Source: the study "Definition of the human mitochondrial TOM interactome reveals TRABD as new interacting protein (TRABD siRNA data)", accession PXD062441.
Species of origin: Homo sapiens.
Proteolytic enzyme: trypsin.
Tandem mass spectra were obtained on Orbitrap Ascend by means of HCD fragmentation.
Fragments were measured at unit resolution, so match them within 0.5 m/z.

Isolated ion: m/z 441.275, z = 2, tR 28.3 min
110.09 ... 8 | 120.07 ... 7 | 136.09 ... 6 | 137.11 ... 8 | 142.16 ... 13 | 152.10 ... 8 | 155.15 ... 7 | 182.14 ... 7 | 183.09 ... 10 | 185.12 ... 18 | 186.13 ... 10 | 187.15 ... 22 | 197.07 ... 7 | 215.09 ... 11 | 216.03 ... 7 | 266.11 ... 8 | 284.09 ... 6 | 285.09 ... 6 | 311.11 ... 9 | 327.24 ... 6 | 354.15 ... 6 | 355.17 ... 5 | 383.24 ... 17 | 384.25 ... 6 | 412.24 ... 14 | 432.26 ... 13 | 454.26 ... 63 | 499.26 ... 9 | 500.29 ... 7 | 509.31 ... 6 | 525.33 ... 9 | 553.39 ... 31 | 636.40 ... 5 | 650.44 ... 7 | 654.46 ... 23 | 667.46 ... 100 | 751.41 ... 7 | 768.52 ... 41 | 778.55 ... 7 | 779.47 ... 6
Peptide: LTNVAVVR[Label:13C(6)15N(4)]
Posterior probability: 99%
Elemental formula: C32[13C]6H70N8[15N]4O11; Monoisotopic mass: 880.5370 Da; Share of listed intensity explained: 66%; Cleavages seen: 7 of 7; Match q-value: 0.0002; Protein: Ribosome maturation protein SBDS (SBDS, Q9Y3A5); Protein positions: 12-19; Precursor neutral mass: 880.535 Da; Residues whose order the peaks leave open: none
Identified fragments:
y6 667.46
y4 454.26
y7 768.52
y5 553.39
a2 187.15
y1 185.12
y3 383.24
parent-H2O²⁺ 432.26
b2 215.09
b5 499.26
b3-H2O 311.11
y2-H2O 266.11
y6-NH3 650.44
b2-H2O 197.07
y7-NH3 751.41
y2 284.09
y3+i 384.25